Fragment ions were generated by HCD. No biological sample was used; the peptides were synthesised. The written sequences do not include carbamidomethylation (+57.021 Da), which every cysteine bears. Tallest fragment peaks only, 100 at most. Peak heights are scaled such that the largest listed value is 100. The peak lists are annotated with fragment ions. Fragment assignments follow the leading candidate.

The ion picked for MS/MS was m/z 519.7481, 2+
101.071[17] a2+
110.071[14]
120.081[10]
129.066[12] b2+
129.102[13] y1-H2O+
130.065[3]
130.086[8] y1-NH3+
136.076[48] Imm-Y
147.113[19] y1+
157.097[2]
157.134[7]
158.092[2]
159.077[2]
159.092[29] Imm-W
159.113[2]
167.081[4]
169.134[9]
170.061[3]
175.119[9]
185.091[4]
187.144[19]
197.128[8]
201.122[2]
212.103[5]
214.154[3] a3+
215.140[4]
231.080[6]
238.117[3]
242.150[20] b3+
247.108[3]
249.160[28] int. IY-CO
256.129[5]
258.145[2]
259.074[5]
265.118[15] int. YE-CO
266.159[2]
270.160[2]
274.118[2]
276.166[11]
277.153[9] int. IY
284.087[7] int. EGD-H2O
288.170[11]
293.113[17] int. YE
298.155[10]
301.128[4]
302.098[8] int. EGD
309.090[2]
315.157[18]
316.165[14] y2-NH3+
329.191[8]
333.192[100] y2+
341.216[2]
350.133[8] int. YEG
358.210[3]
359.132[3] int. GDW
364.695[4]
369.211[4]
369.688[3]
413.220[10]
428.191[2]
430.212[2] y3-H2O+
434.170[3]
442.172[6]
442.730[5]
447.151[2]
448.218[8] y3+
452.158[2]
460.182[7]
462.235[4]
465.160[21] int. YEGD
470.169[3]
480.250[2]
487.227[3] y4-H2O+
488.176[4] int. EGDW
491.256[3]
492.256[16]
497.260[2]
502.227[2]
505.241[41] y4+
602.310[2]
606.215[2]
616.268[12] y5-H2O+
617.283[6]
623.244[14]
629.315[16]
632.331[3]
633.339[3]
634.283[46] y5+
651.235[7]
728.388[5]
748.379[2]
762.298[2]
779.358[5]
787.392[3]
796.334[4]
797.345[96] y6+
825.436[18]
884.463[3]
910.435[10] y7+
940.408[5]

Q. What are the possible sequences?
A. GAIYEGDWK
Match confidence: 99%

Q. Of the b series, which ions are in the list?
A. b2 and b3.

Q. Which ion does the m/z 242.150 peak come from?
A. Peak at m/z 242.150, assigned b3+: the first 3 residues (GAI), charge 1+.